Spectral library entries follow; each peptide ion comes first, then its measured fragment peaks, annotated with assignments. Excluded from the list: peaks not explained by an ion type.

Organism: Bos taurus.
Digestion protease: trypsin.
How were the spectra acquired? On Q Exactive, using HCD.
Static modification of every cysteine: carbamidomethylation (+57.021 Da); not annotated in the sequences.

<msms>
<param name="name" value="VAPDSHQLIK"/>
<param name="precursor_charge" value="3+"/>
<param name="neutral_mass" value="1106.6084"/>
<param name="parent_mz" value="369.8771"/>
<mz_values>143.118 147.113 171.113 187.144 260.197 313.177 353.159 363.219 373.283 420.733 469.258 565.235 678.323 725.431 840.453</mz_values>
<intensity_values>92 97 42 64 43 33 14 26 13 20 100 25 35 31 66</intensity_values>
<label>"a2" "y1" "b2" "y3(2+)" "y2" "y8(3+)" "int. SHQ" "y6(2+)" "y3" "y7(2+)" "y8(2+)" "int. PDSHQ" "int. PDSHQL" "y6" "y7"</label>
</msms>
Chance of being right: 99%

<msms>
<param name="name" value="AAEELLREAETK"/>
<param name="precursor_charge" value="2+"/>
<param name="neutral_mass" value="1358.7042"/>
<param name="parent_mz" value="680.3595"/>
<mz_values>147.113 230.150 248.160 480.278 544.799 609.324 644.840 671.353 846.467 912.485 983.513 1084.563 1112.558 1213.614</mz_values>
<intensity_values>67 20 89 48 16 23 14 67 16 15 23 19 100 37</intensity_values>
<label>"y1" "y2-18" "y2" "y8(2+)" "y9(2+)" "y10(2+)" "y11(2+)" "parent-18(2+)" "y7" "b8" "b9" "a10" "b10" "b11"</label>
</msms>
Chance of being right: 99%